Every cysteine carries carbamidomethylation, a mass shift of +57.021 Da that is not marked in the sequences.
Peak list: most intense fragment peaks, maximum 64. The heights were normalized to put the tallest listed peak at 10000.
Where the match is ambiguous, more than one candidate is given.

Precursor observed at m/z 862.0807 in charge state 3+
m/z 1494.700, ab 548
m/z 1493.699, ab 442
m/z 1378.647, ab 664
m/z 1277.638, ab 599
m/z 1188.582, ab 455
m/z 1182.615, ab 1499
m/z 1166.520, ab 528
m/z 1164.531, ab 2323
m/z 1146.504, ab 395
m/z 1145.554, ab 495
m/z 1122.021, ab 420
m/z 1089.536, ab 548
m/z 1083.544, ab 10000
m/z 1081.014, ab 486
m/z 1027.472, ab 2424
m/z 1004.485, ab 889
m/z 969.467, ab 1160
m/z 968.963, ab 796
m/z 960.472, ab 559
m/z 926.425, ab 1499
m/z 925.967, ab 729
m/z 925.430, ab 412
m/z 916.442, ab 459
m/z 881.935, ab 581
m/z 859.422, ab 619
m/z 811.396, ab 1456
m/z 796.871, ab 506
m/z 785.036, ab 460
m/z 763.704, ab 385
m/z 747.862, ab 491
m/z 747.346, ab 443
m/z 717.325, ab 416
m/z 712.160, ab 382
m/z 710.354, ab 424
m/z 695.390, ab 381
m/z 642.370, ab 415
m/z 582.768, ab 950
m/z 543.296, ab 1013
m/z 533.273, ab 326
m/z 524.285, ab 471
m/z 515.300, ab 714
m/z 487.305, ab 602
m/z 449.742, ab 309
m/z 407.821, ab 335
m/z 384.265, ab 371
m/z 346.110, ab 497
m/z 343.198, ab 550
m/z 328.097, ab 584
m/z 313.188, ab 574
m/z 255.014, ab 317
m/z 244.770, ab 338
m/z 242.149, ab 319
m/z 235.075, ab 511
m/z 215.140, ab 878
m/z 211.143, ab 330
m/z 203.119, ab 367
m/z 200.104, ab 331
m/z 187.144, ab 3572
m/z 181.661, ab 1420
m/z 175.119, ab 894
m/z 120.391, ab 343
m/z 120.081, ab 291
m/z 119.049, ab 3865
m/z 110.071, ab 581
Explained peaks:
y(1)	175.12
y(4)	524.29
y(6)	710.35
y(7)	811.40
y(8)	926.43
y(9)	1027.47
y(10)	1164.53
y(10)^2+	582.77
y(12)	1378.65
y(13)	1493.70
y(13)^2+	747.35
y(16)^2+	881.94
y(18)^2+	968.96
y(19)^2+	1004.49
b(2)	215.14
b(3)	343.20
y(17)-H2O^2+	916.44
b(7)-H2O	717.33
a(2)	187.14
imm(H)	110.07
y(18)^2+ isotope	969.47
y(13) isotope	1494.70
Best candidate: TLQSM[Oxidation]ASSGLVDTLHTDTGESVYR, almost certain
PTMs: oxidation on M5
Calculated mass: 2583.2123 Da
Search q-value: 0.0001
Species: Mycobacterium tuberculosis
Precursor neutral mass: 2583.220 Da
Order taken from the database: T1-L2, S4-M5, G9-V11, T13-L14, G19-E20, S21-Y23

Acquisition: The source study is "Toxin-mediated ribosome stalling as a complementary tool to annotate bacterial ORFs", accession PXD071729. The sample was prepared from Mycobacterium tuberculosis H37Rv. The study uses induction of the ribosome-stalling toxin VapC4 in Mycobacterium tuberculosis to find newly synthesized proteins and help annotate open reading frames. A vapC4 expression plasmid was induced (or not) with anhydrotetracycline in a parental strain and a vapBC4 deletion strain, and nascent proteins were labelled and enriched. The protein sample was treated with trypsin for digestion. Instrument = Orbitrap Eclipse.